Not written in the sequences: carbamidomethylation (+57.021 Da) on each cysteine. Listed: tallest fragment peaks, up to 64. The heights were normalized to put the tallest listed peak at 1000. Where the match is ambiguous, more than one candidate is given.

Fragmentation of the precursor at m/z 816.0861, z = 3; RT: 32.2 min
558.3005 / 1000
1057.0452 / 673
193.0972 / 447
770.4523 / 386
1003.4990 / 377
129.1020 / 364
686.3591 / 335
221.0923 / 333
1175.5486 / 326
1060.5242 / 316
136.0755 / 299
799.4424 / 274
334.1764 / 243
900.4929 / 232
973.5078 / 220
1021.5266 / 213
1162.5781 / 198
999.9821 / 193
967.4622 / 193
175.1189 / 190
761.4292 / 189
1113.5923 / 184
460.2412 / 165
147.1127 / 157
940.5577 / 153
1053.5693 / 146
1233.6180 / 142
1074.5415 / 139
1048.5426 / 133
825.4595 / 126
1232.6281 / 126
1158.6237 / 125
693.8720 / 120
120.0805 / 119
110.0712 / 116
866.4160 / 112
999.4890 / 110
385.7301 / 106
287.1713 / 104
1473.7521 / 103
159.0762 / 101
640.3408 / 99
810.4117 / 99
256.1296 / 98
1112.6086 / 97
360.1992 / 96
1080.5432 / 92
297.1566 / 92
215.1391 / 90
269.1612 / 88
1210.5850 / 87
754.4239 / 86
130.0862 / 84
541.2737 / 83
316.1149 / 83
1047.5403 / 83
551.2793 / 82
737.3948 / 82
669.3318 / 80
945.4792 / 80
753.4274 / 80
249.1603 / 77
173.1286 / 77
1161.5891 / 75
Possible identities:
  GYIATVRPDGKIDCTLQPTGQR, firm
Chemical formula: C104H172N32O34S | Source protein: GntR family transcriptional regulator (CTI16_01940, A0AAJ3RJ95) | Protein's organism: Prevotella intermedia | Order not shown by the fragments: G1-Y2, T5-R7, P8-D9, G10-K11, P18-T19, G20-Q21
Annotation: 175.1189 [y1]; 360.1992 [y3]; 558.3005 [y5]; 686.3591 [y6]; 799.4424 [y7]; 900.4929 [y8]; 1060.5242 [y9]; 1175.5486 [y10]; 1473.7521 [y13]; 1021.5266 [y18²⁺]; 1057.0452 [y19²⁺]; 1113.5923 [y20²⁺]; 221.0923 [b2]; 334.1764 [b3]; 761.4292 [b7]; 973.5078 [b9]; 1158.6237 [b11]; 693.8720 [b13²⁺]; 541.2737 [y5-NH3]; 669.3318 [y6-NH3]; 193.0972 [a2]; 810.4117 [p-NH3³⁺]; 159.0762 [TG internal]; 215.1391 [TL internal]; 256.1296 [PTG internal]; 136.0755 [imm(Y)]

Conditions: Source organism: Prevotella intermedia ATCC 25611 = DSM 20706. The sample: strain: ATCC 25611; medium: brain-heart infusion and tryptic soy broth with hemin, vitamin K and cysteine; time: 24 h growth. Enzyme: trypsin. Data were collected on Orbitrap Fusion Lumos.